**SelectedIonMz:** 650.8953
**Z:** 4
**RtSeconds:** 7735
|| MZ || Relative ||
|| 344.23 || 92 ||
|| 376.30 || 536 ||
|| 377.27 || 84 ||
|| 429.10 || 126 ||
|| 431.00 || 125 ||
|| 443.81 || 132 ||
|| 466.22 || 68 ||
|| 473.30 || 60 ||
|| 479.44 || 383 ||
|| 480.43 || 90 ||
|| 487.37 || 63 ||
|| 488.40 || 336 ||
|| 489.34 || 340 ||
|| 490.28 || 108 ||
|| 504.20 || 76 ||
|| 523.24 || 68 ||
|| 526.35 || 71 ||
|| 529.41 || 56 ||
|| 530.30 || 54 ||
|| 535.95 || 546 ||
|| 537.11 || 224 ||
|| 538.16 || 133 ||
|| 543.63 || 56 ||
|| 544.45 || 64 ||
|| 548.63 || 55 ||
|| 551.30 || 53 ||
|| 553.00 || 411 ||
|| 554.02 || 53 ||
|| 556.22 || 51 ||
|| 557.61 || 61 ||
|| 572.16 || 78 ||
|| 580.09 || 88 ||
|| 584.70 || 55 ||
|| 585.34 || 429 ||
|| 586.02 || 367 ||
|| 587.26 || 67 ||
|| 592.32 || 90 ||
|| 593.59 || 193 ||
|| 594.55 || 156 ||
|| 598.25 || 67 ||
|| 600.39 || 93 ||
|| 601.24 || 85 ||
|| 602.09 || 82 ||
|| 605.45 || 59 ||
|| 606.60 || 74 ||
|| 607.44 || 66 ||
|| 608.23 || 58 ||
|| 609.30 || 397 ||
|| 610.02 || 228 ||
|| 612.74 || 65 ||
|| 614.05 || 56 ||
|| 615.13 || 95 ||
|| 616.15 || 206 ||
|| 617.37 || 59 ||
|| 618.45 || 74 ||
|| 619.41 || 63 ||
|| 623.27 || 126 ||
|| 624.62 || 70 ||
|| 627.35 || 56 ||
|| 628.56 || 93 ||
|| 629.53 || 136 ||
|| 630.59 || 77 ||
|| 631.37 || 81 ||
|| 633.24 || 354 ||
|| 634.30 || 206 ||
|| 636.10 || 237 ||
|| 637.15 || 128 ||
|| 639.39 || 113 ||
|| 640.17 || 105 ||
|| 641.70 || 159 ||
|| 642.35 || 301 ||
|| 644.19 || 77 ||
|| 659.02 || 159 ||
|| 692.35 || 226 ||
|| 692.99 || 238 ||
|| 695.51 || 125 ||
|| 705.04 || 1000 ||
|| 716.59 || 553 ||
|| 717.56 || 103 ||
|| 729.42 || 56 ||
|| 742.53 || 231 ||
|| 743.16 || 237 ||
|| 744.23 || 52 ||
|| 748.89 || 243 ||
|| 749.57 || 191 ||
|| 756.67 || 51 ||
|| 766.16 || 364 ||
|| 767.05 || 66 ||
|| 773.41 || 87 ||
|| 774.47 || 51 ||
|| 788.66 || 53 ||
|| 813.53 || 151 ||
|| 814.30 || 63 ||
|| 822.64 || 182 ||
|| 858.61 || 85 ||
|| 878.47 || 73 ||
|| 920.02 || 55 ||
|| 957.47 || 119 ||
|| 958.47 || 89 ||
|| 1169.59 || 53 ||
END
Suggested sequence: no peptide assigned
Observed mass: 2599.552 Da

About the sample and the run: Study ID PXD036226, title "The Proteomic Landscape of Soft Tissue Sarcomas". organism=Homo sapiens. Sample details: material: formalin-fixed paraffin-embedded tumour tissue; clinical group: soft tissue sarcoma; mixed: 10 sarcoma patient samples plus pooled reference; fraction: high-pH fraction 05. Proteolysis was carried out with trypsin. Fragmentation: CID; instrument: Orbitrap Fusion Lumos. Fragment m/z values are accurate only to about 0.5.